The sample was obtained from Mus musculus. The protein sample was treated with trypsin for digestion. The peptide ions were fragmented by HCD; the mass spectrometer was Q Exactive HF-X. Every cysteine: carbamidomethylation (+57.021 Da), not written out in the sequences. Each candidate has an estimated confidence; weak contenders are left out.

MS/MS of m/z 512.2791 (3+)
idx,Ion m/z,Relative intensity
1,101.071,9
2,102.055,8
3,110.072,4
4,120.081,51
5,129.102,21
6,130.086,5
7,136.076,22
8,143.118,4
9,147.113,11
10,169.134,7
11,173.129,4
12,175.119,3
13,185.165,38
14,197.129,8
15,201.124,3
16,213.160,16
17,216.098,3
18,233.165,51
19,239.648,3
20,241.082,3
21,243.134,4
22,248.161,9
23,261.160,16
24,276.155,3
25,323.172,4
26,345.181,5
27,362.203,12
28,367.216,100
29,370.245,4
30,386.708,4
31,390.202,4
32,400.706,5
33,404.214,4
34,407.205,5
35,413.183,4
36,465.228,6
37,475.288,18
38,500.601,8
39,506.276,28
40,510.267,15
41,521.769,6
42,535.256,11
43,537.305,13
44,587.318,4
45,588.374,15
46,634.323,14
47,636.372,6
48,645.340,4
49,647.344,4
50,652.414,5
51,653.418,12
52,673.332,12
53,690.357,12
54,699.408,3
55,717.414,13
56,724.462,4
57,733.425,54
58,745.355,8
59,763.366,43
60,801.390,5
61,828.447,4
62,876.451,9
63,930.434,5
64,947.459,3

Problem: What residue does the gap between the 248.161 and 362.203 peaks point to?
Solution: Spacing 114.042 -> asparagine (N), residue mass 114.043.

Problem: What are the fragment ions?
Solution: 147.113 is y(1) | 248.161 is y(2) | 362.203 is y(3) | 475.288 is y(4) | 588.374 is y(5) | 717.414 is y(6) | 647.344 is y(10)(2+) | 690.357 is b(5) | 947.459 is b(7) | 587.318 is b(9)(2+) | 129.102 is y(1)-18 | 130.086 is y(1)-17 | 345.181 is y(3)-17 | 699.408 is y(6)-18 | 828.447 is y(7)-17 | 510.267 is b(4)-17 | 673.332 is b(5)-17 | 801.390 is b(6)-17 | 400.706 is b(6)-18(2+) | 930.434 is b(7)-17 | 465.228 is b(7)-18(2+) | 521.769 is b(8)-18(2+) | 101.071 is a(1) | 506.276 is p-18(3+) | 102.055 is imm. E | 136.076 is imm. Y

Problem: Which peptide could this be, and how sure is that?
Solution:
- QLREYQELLNTK, confident
Likely co-fragmented peptide: FLEVMQEK (2+, m/z 512.26): 261.160 is b(2) | 276.155 is y(2) | 390.202 is b(3) | 404.214 is y(3) | 535.256 is y(4) | 634.323 is y(5) | 763.366 is y(6) | 876.451 is y(7)